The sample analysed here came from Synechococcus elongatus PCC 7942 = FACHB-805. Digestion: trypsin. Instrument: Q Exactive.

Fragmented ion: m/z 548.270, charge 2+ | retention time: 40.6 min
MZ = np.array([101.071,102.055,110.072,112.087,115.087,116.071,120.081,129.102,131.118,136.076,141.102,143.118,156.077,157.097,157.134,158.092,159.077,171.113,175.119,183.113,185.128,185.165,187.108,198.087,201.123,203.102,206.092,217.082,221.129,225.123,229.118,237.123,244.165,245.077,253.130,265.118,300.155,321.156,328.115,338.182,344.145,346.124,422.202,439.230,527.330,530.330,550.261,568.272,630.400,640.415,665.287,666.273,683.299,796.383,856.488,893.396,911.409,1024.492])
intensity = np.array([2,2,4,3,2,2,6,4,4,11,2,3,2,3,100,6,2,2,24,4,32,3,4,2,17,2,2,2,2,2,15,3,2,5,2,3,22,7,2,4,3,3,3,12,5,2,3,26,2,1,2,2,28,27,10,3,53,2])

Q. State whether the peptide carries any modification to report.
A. No, none.

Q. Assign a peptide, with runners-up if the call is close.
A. ALDLDETYR [0.99]

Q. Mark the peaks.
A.
102.055 → imm(E)
112.087 → imm(R-NH3)
136.076 → imm(Y)
157.134 → a2
158.092 → y1-NH3
175.119 → y1
185.128 → b2
201.123 → LD-CO internal
217.082 → DE-CO internal
229.118 → LD internal
237.123 → TY-CO internal
245.077 → DE internal
265.118 → TY internal
300.155 → b3
321.156 → y2-NH3
328.115 → DET-H2O internal
338.182 → y2
344.145 → DLD internal
346.124 → DET internal
422.202 → y3-NH3
439.230 → y3
550.261 → y4-H2O
568.272 → y4
665.287 → y5-H2O
666.273 → y5-NH3
683.299 → y5
796.383 → y6
893.396 → y7-H2O
911.409 → y7
1024.492 → y8

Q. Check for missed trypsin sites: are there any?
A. No.

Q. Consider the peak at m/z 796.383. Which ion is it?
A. At m/z 796.383: y6, corresponding to the last 6 residues (LDETYR), charge 1+.

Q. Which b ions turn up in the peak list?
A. b2 and b3.

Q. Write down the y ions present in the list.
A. y1, y2, y3, y4, y5, y6, y7 and y8.